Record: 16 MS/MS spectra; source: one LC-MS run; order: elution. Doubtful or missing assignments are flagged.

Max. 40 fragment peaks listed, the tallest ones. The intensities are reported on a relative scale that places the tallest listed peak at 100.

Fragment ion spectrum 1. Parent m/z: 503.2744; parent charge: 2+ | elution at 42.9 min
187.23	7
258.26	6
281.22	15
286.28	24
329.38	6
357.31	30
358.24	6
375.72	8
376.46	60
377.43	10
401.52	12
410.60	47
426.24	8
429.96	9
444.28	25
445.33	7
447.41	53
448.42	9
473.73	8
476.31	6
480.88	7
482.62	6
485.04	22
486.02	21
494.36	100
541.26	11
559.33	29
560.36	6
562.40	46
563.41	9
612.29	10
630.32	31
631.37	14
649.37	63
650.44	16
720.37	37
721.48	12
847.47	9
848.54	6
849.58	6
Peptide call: GEVASDAK[+229.1629] - very strong, 99%
Mods: a TMT 6/10/11-plex tag on K8; Matched intensity: 84%
Marked peaks:
376.46: y1
447.41: y2
562.40: y3
649.37: y4
720.37: y5
410.60: y6++
187.23: b2
286.28: b3
357.31: b4
444.28: b5
559.33: b6
630.32: b7
401.52: y6-H2O++
426.24: b5-H2O
541.26: b6-H2O
612.29: b7-H2O
258.26: a3
494.36: precursor-H2O++
377.43: y1 iso1
445.33: b5 iso1
448.42: y2 iso1
560.36: b6 iso1
563.41: y3 iso1
631.37: b7 iso1
650.44: y4 iso1
721.48: y5 iso1

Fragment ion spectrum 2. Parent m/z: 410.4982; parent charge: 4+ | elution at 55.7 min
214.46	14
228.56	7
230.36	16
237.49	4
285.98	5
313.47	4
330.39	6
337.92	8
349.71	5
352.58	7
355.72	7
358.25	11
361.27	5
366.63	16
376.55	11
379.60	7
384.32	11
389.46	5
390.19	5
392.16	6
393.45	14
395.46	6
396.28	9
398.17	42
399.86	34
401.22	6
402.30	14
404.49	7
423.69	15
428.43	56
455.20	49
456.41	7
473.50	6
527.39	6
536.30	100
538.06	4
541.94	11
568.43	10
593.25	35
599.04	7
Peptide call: K[+229.1629]PIYNPSHPK[+229.1629] - weak, 60%
Marked peaks:
473.50: y2
398.17: y5++
536.30: y7++
593.25: y8++
568.43: b3
366.63: b4++
423.69: b5++
358.25: y1-H2O or y7+++
455.20: b2 or y6++

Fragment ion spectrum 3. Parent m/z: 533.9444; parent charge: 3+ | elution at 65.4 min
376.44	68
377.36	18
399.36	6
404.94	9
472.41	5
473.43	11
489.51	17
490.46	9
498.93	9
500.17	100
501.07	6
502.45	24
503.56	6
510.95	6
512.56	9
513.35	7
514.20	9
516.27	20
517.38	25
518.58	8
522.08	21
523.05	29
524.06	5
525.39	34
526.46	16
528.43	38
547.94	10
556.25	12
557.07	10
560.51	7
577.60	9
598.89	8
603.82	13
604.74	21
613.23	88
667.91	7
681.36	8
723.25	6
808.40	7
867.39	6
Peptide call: LHSDIDSGDGNIK[+229.1629] - weak, 45%
Marked peaks:
376.44: y1
489.51: y2
681.36: b6
556.25: b11++
613.23: b12++
472.41: y2-NH3
528.43: precursor-H2O+++
377.36: y1 iso1

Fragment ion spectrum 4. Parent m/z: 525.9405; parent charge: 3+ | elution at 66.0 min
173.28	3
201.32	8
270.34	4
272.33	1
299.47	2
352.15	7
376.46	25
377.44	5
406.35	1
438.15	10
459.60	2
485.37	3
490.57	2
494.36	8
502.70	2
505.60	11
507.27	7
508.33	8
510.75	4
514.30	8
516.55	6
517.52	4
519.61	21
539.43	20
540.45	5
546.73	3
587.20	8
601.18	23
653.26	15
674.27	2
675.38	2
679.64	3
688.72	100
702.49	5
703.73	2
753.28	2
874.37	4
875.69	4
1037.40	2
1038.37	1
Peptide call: AEAGRPYEYYK[+229.1629] - very strong, 98%
Mods: a TMT 6/10/11-plex tag on K11; Matched intensity: 73%
Marked peaks:
376.46: y1
539.43: y2
270.34: y2++
702.49: y3
653.26: y8++
688.72: y9++
459.60: y9+++
201.32: b2
485.37: b5
874.37: b8
438.15: b8++
1037.40: b9
519.61: b9++
601.18: b10++
173.28: a2
377.44: y1 iso1
540.45: y2 iso1
1038.37: b9 iso1

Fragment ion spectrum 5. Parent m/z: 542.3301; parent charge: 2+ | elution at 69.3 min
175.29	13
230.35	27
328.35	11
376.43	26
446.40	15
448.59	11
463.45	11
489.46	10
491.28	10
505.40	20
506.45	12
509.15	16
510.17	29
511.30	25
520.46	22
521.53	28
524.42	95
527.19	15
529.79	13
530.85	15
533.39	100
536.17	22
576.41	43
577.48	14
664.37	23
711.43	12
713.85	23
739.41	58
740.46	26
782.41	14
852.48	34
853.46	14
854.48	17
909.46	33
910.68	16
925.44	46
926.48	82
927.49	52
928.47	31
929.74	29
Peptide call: K[+229.1629]FAYLGR - moderate, 70%
Marked peaks:
175.29: y1
505.40: b2
576.41: b3
739.41: b4
852.48: b5
909.46: b6
491.28: y4-NH3
533.39: precursor-H2O++
577.48: b3 iso1
740.46: b4 iso1
853.46: b5 iso1

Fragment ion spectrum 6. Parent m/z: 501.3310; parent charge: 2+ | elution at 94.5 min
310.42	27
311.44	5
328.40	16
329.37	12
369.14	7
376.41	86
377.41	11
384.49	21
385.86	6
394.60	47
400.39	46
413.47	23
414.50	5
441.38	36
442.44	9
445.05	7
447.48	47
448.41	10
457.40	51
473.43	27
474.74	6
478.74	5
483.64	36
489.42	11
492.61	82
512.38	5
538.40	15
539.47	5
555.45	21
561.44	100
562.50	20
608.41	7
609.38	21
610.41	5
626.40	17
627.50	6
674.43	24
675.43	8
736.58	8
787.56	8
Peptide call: LTLLNAK[+229.1629] - very strong, 99%
Mods: a TMT 6/10/11-plex tag on K7; Matched intensity: 70%
Marked peaks:
376.41: y1
447.48: y2
561.44: y3
674.43: y4
787.56: y5
394.60: y5++
445.05: y6++
328.40: b3
441.38: b4
555.45: b5
626.40: b6
310.42: b3-H2O
538.40: b5-NH3
608.41: b6-H2O
609.38: b6-NH3
492.61: precursor-H2O++
377.41: y1 iso1
442.44: b4 iso1
448.41: y2 iso1
539.47: b5-NH3 iso1
562.50: y3 iso1
610.41: b6-NH3 iso1
627.50: b6 iso1
675.43: y4 iso1

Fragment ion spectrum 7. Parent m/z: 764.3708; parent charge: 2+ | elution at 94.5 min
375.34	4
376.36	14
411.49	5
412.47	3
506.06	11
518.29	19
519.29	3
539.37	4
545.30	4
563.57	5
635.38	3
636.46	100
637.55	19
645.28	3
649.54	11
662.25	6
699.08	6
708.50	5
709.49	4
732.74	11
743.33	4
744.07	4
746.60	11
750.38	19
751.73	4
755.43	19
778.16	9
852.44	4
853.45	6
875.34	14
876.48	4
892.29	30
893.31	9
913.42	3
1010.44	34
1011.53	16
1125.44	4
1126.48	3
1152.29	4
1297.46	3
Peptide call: MVGDDPYNPYK[+229.1629] - very strong, 99%
Mods: a TMT 6/10/11-plex tag on K11; Matched intensity: 81%
Marked peaks:
376.36: y1
539.37: y2
636.46: y3
750.38: y4
913.42: y5
1010.44: y6
506.06: y6++
1125.44: y7
1297.46: y9
649.54: y9++
699.08: y10++
518.29: b5
778.16: b7
892.29: b8
1152.29: b10
875.34: b8-NH3
755.43: precursor-H2O++
519.29: b5 iso1
637.55: y3 iso1
876.48: b8-NH3 iso1
893.31: b8 iso1
1011.53: y6 iso1
1126.48: y7 iso1

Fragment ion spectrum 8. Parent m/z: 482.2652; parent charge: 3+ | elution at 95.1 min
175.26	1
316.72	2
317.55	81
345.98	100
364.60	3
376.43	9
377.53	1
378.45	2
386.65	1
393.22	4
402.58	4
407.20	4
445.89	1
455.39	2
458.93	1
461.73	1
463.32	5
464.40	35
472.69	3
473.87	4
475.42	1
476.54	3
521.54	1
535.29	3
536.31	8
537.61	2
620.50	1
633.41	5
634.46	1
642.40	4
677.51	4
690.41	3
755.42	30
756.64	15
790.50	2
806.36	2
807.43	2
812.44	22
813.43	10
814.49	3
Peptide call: LHLDYIGPC[+57.0215]K[+229.1629] - very strong, 99%
Mods: carbamidomethylation on C9 and a TMT 6/10/11-plex tag on K10; Matched intensity: 72%
Marked peaks:
376.43: y1
536.31: y2
633.41: y3
317.55: y3++
690.41: y4
345.98: y4++
642.40: b5
755.42: b6
812.44: b7
455.39: b8++
535.29: b9++
377.53: y1 iso1
634.46: y3 iso1
813.43: b7 iso1

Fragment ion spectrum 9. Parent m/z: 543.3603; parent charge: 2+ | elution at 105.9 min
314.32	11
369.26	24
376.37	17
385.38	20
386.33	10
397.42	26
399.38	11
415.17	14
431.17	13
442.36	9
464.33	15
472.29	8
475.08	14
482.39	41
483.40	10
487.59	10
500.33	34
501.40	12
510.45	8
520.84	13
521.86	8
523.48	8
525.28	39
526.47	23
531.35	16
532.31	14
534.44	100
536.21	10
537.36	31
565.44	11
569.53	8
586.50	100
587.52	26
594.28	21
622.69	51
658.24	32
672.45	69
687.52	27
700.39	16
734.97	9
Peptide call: VSVLTPLK[+229.1629] - weak, 40%
Marked peaks:
376.37: y1
586.50: y3
687.52: y4
399.38: b4
500.33: b5
482.39: b5-H2O
534.44: precursor-H2O++
483.40: b5-H2O iso1
501.40: b5 iso1
587.52: y3 iso1

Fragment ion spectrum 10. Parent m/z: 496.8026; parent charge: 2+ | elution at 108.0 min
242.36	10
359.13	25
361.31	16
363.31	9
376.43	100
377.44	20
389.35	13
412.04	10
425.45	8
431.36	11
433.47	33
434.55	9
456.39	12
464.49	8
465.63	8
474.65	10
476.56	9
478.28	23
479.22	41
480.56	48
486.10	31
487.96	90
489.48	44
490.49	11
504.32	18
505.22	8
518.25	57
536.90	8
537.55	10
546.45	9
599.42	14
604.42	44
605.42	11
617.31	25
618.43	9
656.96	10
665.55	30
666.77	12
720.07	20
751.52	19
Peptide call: LGAFDLK[+229.1629] - very strong, 98%
Mods: a TMT 6/10/11-plex tag on K7; Matched intensity: 48%
Marked peaks:
376.43: y1
489.48: y2
604.42: y3
751.52: y4
412.04: y5++
242.36: b3
389.35: b4
504.32: b5
617.31: b6
599.42: b6-H2O
487.96: precursor-H2O++
377.44: y1 iso1
490.49: y2 iso1
605.42: y3 iso1
618.43: b6 iso1

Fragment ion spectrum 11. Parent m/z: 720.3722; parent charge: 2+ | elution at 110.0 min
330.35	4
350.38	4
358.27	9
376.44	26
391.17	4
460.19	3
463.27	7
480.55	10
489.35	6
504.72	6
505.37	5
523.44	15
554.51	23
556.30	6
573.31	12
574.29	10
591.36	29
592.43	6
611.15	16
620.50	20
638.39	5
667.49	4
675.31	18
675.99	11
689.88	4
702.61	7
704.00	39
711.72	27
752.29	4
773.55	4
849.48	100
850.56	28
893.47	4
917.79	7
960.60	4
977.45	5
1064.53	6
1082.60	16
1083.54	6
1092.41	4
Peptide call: LSFDQPNDFK[+229.1629] - very strong, 99%
Mods: a TMT 6/10/11-plex tag on K10; Matched intensity: 61%
Marked peaks:
376.44: y1
523.44: y2
638.39: y3
849.48: y5
489.35: y6++
463.27: b4
591.36: b5
1064.53: b9
358.27: y1-H2O
505.37: y2-H2O
960.60: y6-NH3
480.55: y6-H2O++
330.35: b3-H2O
573.31: b5-H2O
620.50: y8++ or y3-H2O
711.72: precursor-H2O++
592.43: b5 iso1
850.56: y5 iso1

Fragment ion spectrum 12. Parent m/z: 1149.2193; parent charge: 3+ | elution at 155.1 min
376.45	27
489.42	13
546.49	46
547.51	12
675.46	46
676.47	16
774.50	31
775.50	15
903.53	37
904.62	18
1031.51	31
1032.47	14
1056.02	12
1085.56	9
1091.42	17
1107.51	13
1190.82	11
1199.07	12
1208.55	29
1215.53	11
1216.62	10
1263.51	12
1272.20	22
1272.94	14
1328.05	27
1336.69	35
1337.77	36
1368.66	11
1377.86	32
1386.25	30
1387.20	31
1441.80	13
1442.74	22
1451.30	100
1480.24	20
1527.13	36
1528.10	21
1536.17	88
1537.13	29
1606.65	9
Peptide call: SSPSFSSLHYQDAGNYVC[+57.0215]ETALQEVEGLK[+229.1629] - strong, 90%
Mods: carbamidomethylation on C18 and a TMT 6/10/11-plex tag on K29; Matched intensity: 57%
Marked peaks:
376.45: y1
489.42: y2
546.49: y3
675.46: y4
774.50: y5
903.53: y6
1031.51: y7
1215.53: y9
1056.02: y17++
1091.42: y27+++
1272.20: b23++
1386.25: b25++
1536.17: b28++
1199.07: b22-H2O++
1441.80: b26-H2O++
1263.51: b23-H2O++ or b23-NH3++
1328.05: b24-NH3++ or b24-H2O++
1336.69: b12 or b24++
676.47: y4 iso1
775.50: y5 iso1
904.62: y6 iso1
1032.47: y7 iso1
1216.62: y9 iso1

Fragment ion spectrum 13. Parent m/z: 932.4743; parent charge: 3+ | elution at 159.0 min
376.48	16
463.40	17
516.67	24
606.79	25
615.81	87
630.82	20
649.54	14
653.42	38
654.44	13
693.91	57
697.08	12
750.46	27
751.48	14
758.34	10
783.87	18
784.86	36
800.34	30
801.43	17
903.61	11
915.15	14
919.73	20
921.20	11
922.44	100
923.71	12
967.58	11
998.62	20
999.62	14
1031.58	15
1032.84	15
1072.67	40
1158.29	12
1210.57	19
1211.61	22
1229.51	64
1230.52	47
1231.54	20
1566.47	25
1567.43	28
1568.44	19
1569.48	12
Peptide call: VPAGSAAVFPC[+57.0215]MASGYPTPAITWSK[+229.1629] - strong, 90%
Mods: carbamidomethylation on C11 and a TMT 6/10/11-plex tag on K25; Matched intensity: 61%
Marked peaks:
376.48: y1
463.40: y2
649.54: y3
750.46: y4
1031.58: y7
516.67: y7++
1229.51: y9
615.81: y9++
697.08: y10++
998.62: y16++
653.42: b8
800.34: b9
783.87: b16++
1210.57: b24++
1211.61: y9-H2O
922.44: b19-H2O++
1158.29: b23-H2O++
654.44: b8 iso1
751.48: y4 iso1
801.43: b9 iso1
1230.52: y9 iso1

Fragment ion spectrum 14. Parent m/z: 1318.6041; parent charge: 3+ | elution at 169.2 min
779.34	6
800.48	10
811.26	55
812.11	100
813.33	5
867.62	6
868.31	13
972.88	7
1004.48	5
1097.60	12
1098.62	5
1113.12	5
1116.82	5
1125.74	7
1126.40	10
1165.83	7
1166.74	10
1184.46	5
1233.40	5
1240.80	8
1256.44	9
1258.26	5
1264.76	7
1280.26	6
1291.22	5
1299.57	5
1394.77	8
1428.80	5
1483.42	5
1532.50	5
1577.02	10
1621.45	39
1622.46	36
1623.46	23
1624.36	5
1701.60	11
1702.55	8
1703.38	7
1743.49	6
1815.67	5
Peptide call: [+229.1629]-ELITNPAESC[+57.0215]EDINEC[+57.0215]LLPGFSC[+57.0215]GDFAM[+15.9949]C[+57.0215]K[+229.1629] isolated at M+2 - moderate, 70%; [+229.1629]-ELITNPAESC[+57.0215]EDINEC[+57.0215]LLP[+15.9949]GFSC[+57.0215]GDFAMC[+57.0215]K[+229.1629] isolated at M+2 - very weak, 15%
Marked peaks (best match):
1233.40: y8
1621.45: y12
811.26: y12++
868.31: y13++
1004.48: y15++
1126.40: y17++
1577.02: y25++
800.48: b5
1097.60: b8
1184.46: b9
1701.60: b13
1815.67: b14
972.88: b15++
1098.62: b8 iso1
1622.46: y12 iso1
1702.55: b13 iso1

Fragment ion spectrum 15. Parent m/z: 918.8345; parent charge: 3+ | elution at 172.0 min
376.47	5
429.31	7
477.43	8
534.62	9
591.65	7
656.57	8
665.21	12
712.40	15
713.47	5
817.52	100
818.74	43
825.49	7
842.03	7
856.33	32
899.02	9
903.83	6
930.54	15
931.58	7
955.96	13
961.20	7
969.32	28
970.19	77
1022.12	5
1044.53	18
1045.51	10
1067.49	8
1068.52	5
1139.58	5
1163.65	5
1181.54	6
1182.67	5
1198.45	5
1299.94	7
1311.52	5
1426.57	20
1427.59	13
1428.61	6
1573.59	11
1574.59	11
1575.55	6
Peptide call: [+229.1629]-AQPADLLEMLDFHNLPSGVTK[+229.1629] - very strong, 99%
Mods: a TMT 6/10/11-plex tag on the N-terminus and a TMT 6/10/11-plex tag on K21; Matched intensity: 65%
Marked peaks:
376.47: y1
477.43: y2
817.52: y6
930.54: y7
1044.53: y8
591.65: y9++
665.21: y10++
1022.12: y16++
429.31: b2
712.40: b5
825.49: b6
1067.49: b8
534.62: b8++
1198.45: b9
1426.57: b11
1573.59: b12
856.33: b13++
969.32: b15++
1139.58: b19++
903.83: b14-H2O++
713.47: b5 iso1
931.58: y7 iso1
1045.51: y8 iso1
1068.52: b8 iso1
1427.59: b11 iso1
1574.59: b12 iso1

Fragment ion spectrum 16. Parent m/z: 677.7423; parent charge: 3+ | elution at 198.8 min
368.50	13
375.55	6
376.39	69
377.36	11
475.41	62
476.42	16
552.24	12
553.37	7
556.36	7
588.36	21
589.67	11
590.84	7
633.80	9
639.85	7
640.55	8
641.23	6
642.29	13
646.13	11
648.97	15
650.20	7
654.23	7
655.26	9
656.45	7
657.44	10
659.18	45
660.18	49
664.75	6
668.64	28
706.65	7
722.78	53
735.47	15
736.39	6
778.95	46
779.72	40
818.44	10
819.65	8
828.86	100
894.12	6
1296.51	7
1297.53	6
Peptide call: MIPITLALDNTLFLVK[+229.1629] - very strong, 99%
Mods: a TMT 6/10/11-plex tag on K16; Matched intensity: 60%
Marked peaks:
376.39: y1
475.41: y2
588.36: y3
735.47: y4
368.50: y4++
589.67: y8++
646.13: y9++
894.12: y14++
556.36: b5
648.97: b12++
722.78: b13++
778.95: b14++
828.86: b15++
639.85: b12-H2O++
377.36: y1 iso1
476.42: y2 iso1
736.39: y4 iso1

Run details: Sample origin: Mus musculus. Recorded for this sample: strain: C2C12; material: myoblast cells; treatment: APEX-galectin-1 proximity labeling; extract: streptavidin enrichment of biotinylated proteins. For digestion, trypsin was used. Instrument used: Orbitrap Fusion. Fragmentation used: CID. Fragment m/z values are accurate only to about 0.5.